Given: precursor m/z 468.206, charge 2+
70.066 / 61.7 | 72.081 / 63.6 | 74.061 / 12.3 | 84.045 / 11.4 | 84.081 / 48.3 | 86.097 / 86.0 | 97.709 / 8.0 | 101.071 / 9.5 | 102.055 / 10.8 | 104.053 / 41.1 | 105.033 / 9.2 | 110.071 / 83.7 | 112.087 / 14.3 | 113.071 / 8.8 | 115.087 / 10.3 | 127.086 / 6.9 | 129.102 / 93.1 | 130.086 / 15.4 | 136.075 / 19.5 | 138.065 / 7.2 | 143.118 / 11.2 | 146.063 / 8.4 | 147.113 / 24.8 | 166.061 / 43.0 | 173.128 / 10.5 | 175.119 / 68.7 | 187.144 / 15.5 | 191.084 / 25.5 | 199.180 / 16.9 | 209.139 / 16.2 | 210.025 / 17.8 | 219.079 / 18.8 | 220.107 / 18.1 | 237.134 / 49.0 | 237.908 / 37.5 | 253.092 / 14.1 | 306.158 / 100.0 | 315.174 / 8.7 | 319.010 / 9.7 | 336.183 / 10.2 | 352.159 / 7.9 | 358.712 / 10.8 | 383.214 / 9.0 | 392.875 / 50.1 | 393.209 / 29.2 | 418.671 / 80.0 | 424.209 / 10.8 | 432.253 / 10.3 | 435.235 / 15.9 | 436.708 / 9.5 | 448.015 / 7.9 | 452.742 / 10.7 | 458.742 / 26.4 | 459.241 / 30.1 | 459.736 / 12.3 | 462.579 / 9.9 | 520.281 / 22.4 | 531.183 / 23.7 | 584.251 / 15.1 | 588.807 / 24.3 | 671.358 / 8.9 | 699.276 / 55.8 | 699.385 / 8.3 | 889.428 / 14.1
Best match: VHDYDMR (prob. 99%)
Matched intensity: 39%; Bond coverage: 5 of 6; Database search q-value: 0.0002; Neutral mass: 934.397 Da; Residues whose order the peaks leave open: Y4-D5
Fragment annotation: 72.081 (V immonium), 104.053 (M immonium), 110.071 (H immonium), 112.087 (R-NH3 immonium), 136.075 (Y immonium), 175.119 (y1), 209.139 (a2), 237.134 (b2), 306.158 (y2), 352.159 (b3), 418.671 (y6^2), 531.183 (internal-HDYD), 584.251 (y4), 699.276 (y5)

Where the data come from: Organisms in this study: Homo sapiens and Mus musculus. Cleaved with trypsin. These spectra were measured on Q Exactive.